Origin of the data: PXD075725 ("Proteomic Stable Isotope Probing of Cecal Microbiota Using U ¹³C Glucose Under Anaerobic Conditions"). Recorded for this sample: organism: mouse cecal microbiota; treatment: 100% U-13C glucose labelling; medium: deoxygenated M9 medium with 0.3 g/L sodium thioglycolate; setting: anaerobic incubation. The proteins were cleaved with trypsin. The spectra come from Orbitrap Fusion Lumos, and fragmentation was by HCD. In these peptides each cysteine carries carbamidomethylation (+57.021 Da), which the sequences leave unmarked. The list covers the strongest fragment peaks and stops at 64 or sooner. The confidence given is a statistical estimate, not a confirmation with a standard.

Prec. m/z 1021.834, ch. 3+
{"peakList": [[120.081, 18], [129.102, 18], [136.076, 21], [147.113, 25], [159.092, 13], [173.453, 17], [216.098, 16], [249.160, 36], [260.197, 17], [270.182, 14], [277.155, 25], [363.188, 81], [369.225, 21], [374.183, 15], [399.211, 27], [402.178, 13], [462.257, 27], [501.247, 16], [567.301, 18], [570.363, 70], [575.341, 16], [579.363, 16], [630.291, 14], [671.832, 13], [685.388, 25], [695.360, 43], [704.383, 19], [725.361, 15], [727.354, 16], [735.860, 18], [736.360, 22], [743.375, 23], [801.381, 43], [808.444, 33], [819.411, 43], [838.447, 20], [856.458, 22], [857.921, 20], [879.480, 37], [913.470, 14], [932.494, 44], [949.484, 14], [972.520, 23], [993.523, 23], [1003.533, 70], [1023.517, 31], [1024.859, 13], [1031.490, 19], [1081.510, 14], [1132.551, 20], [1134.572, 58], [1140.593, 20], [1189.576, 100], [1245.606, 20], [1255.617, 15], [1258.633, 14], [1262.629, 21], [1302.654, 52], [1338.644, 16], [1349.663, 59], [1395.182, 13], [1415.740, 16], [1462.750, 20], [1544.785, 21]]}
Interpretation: RQNPAQLANFDSQMLSQMALDELVSEK
Certainty: 0.99
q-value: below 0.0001
Neutral mass: 3062.480 Da
Annotation: {"120.081": "imm F", "129.102": "y1-18", "147.113": "y1", "216.098": "internal SQ", "363.188": "y3", "399.211": "b3", "462.257": "y4", "567.301": "b5", "575.341": "y5", "671.832": "b12(2+)", "695.360": "b6", "704.383": "y6", "735.860": "b13(2+)", "736.360": "b13(2+) 13C", "801.381": "b14(2+)", "808.444": "b7", "819.411": "y7", "857.921": "b15(2+)", "879.480": "b8", "932.494": "y8", "993.523": "b9", "1003.533": "y9", "1134.572": "y10", "1140.593": "b10", "1245.606": "y11-17", "1255.617": "b11", "1262.629": "y11", "1349.663": "y12", "1462.750": "y13"}